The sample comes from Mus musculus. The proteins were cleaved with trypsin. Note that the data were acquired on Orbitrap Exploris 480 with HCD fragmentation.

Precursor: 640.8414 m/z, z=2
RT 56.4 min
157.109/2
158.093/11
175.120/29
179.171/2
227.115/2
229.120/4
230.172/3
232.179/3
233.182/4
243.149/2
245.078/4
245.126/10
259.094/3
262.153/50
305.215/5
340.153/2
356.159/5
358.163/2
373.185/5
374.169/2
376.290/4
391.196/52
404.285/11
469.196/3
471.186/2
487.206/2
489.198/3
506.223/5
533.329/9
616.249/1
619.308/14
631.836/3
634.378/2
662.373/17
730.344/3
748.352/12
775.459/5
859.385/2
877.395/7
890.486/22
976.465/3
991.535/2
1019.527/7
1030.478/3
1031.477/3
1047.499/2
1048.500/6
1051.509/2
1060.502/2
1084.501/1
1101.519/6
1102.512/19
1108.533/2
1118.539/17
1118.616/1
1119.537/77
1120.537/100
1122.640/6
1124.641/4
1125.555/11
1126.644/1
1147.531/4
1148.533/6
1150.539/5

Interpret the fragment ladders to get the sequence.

From precursor m/z 640.8414 and charge 2+, the neutral mass comes to 1279.668 Da.

y ions, from the C-terminus, starting at water plus a proton (19.018):
y1 175.120: +156.102 = R
y2 262.153: +87.033 = S
y3 391.196: +129.043 = E
y4 506.223: +115.027 = D
y5 619.308: +113.085 = L/I
y6 748.352: +129.044 = E
y7 877.395: +129.043 = E
Mass difference, last y ion to MH+: 403.28 = V with the terminal +304.21

In the b series, reading runs from the N-terminus and begins at a proton (1.007):
b1 404.285: +403.278 = V with the terminal +304.21
b2 533.329: +129.044 = E
b3 662.373: +129.044 = E
b4 775.459: +113.086 = L/I
b5 890.486: +115.027 = D
b6 1019.527: +129.041 = E
Remaining mass between the last b ion and MH+ - H2O: 243.14 = a gap, perhaps R + S

The peptide [TMTpro]-VEELDESR is the match, with a theoretical mass of 1279.658 Da. Telling L from I takes more than these masses.

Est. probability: 99%
Fragment assignments: 157.109 = y1-H2O | 158.093 = y1-NH3 | 175.120 = y1 | 229.120 = int(LD) | 245.078 = int(DE) | 245.126 = y2-NH3 | 259.094 = int(EE) | 262.153 = y2 | 305.215 = whole tag | 340.153 = int(ELD-H2O) | 358.163 = int(ELD) | 373.185 = y3-H2O | 374.169 = y3-NH3 | 376.290 = a1 | 391.196 = y3 | 404.285 = b1 | 487.206 = int(EELD) | 489.198 = y4-NH3 | 506.223 = y4 | 533.329 = b2 | 619.308 = y5 | 631.836 = p-H2O++ | 634.378 = a3 | 662.373 = b3 | 730.344 = y6-H2O | 748.352 = y6 | 775.459 = b4 | 859.385 = y7-H2O | 877.395 = y7 | 890.486 = b5 | 991.535 = a6 | 1019.527 = b6